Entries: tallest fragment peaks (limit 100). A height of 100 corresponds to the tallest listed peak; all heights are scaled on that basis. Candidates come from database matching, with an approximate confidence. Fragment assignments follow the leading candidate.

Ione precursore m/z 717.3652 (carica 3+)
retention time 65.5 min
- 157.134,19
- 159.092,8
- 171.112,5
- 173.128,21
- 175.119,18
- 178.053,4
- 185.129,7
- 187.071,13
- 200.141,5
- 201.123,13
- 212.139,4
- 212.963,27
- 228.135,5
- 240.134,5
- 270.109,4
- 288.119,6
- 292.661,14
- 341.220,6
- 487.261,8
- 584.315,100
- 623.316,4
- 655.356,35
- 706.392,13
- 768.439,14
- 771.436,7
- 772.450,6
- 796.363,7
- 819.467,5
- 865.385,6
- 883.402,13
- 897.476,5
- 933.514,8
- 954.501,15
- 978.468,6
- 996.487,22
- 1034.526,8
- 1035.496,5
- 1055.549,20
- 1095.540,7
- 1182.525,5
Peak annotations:
175.119  y1
487.261  y5
584.315  y6
292.661  y6(2+)
655.356  y7
768.439  y8
897.476  y9
954.501  y10
1055.549  y11
201.123  b2
623.316  b6
883.402  b8
996.487  b9
1095.540  b10
865.385  b8-18
978.468  b9-18
173.128  a2
157.134  int. LA-28
185.129  int. LA
187.071  int. GE
270.109  int. TGE-18
288.119  int. TGE
Candidates, best first:
1. SLPSHTMEIVTGELAPGSAPR	strong, 90%
Molecular formula: C92H152N26O31S
Matched intensity: 74%
Backbone bonds with an ion: 12 of 20
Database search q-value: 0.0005
Protein's organism: Dreissena polymorpha
Neutral mass: 2149.074 Da
Order not shown by the fragments: S1-L2, P3-T6, M7-E8, G17-P20

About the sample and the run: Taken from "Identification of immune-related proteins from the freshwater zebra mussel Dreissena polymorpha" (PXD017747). Organism(s): Dreissena polymorpha. Proteins were cut into peptides with trypsin. Tandem mass spectra were obtained on Q Exactive HF.